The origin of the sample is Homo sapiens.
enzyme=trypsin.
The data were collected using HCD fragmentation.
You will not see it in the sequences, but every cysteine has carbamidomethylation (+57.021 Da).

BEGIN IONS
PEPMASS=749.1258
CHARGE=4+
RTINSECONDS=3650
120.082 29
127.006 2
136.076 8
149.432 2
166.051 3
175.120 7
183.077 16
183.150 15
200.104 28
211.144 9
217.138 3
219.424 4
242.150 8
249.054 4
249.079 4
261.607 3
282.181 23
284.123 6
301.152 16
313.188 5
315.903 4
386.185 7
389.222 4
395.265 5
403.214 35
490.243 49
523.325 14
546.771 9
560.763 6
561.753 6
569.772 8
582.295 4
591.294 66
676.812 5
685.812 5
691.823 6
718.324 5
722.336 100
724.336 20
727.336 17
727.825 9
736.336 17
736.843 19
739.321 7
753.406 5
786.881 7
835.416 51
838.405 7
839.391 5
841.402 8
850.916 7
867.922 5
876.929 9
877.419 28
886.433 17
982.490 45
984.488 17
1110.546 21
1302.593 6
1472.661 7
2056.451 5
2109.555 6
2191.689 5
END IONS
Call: AQTPEGHFGNVYSTPLALQFLMTSPMR
Confidence in the match: fairly confident
Molecular formula: C134H205N35O39S2
Monoisotopic mass: 2992.4575 Da
Share of listed intensity explained: 77%
Protein's organism: Homo sapiens
Neutral mass: 2992.474 Da
Order not shown by the fragments: A1-Q2, P4-V11, Y12-L18, P25-M26
Annotated peaks: 120.082 Imm-F | 136.076 Imm-Y | 175.120 y1 | 183.077 b2-NH3 | 183.150 int PL-CO | 200.104 b2 | 211.144 int PL | 242.150 int LQ | 282.181 int PLA | 284.123 b3-NH3 | 301.152 b3 | 313.188 int ALQ | 386.185 y3-NH3 | 389.222 int LQF | 395.265 int PLAL | 403.214 y3 | 490.243 y4 | 523.325 int PLALQ | 546.771 y9-H2O++ | 560.763 b11-H2O++ | 569.772 b11++ | 591.294 y5 | 685.812 b13-H2O++ | 722.336 y6 | 736.336 b14-H2O++ | 736.843 b14-H2O++ iso1 | 835.416 y7 | 841.402 b16-H2O++ | 876.929 b17-H2O++ | 877.419 b17-NH3++ | 982.490 y8 | 1110.546 y9 | 1472.661 b14-NH3